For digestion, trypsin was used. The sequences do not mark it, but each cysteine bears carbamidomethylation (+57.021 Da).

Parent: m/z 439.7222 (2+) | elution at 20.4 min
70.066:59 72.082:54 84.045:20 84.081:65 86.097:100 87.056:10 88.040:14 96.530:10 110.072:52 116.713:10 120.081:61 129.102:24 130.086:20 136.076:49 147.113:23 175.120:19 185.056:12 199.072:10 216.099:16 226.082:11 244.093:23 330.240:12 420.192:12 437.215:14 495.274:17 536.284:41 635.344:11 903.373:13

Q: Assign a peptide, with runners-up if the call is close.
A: NEVVFDR, good

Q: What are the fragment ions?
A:
| m/z | ion |
|---|---|
| 72.082 | immonium V |
| 84.045 | immonium E-18 |
| 87.056 | a1 |
| 88.040 | immonium D |
| 120.081 | immonium F |
| 175.120 | y1 |
| 216.099 | a2 |
| 226.082 | b2-18 |
| 244.093 | b2 |
| 420.192 | y3-17 |
| 437.215 | y3 |
| 536.284 | y4 |